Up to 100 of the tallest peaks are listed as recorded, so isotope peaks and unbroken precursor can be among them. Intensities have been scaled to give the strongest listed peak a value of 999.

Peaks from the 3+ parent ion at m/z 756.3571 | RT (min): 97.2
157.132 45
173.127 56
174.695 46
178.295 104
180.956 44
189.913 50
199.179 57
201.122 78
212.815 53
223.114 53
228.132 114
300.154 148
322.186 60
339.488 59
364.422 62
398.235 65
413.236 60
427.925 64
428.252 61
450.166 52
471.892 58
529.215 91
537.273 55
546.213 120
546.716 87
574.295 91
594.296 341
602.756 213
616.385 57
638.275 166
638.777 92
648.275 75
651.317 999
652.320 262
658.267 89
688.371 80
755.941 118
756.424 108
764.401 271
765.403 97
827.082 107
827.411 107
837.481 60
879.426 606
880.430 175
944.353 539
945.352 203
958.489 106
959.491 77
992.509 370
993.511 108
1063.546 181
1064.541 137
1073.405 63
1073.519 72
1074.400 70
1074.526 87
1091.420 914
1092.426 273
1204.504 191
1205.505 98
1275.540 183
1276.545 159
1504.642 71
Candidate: (cam)-TPDGTENGDFLALDLGGTNFR
Reliability: very low, 20%
Close rivals: TPD(cam)GTENGDFLALDLGGTNFR (very low, 20%); TPDGTE(cam)NGDFLALDLGGTNFR (very low, 5%)
These differ only in where the modification sits.
Annotated peaks (best match):
mz,ion
228.132,a2
300.154,int. ALD
322.186,y2
413.236,int. LALD
537.273,y4
594.296,y5
651.317,y6
652.320,y6 iso1
658.267,b6
764.401,y7
765.403,y7 iso1
879.426,y8
880.430,y8 iso1
944.353,b9
945.352,b9 iso1
992.509,y9
993.511,y9 iso1
1063.546,y10
1064.541,y10 iso1
1073.405,b10-H2O
1074.400,b10-NH3
1091.420,b10
1092.426,b10 iso1
1204.504,b11
1205.505,b11 iso1
1275.540,b12
1276.545,b12 iso1

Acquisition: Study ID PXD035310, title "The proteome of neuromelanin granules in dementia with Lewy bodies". Sample: Homo sapiens. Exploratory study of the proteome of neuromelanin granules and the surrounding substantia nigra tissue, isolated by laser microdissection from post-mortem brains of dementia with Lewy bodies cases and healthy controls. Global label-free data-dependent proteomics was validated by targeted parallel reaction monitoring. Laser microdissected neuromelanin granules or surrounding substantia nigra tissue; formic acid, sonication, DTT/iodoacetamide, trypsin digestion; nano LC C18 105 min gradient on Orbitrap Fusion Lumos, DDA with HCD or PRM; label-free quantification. The protein sample was treated with trypsin for digestion. Spectra from Orbitrap Fusion Lumos, fragmentation method HCD.